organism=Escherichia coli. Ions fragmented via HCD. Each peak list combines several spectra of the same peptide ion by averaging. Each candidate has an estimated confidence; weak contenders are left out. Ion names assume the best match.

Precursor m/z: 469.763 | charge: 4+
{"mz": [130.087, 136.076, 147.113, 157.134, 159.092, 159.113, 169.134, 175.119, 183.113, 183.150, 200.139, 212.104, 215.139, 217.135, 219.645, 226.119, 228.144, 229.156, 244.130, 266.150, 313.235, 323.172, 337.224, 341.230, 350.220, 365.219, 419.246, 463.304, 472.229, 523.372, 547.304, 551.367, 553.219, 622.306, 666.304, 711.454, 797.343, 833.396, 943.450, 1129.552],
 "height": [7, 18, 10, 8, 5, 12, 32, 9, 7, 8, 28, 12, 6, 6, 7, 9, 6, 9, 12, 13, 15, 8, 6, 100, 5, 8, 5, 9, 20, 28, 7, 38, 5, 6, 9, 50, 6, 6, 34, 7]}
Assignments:
- 147.113: y1
- 622.306: y5
- 943.450: y8
- 472.229: y8++
- 1129.552: y10
- 228.144: b2
- 341.230: b3
- 219.645: b4++
- 551.367: b5
- 130.087: y1-NH3
- 313.235: a3
- 523.372: a5
- 553.219: int PSHC[Carbamidomethyl]A
- 666.304: int PSHC[Carbamidomethyl]AL
Interpretation: RALPLPVSVPSHC[Carbamidomethyl]ALMK [secure]
Modifications: carbamidomethylation on C13
Chemical formula: C83H142N24O21S2
Calculated monoisotopic mass: 1875.0223 Da
Share of listed intensity explained: 49%
Bond coverage: 8 of 16
Protein match: Malonyl CoA-acyl carrier protein transacylase (fabD, P0AAI9)
Organism: Escherichia coli
Order taken from the database: R1-A2, P6-V7, S8-V9, P10-H12, C13-M16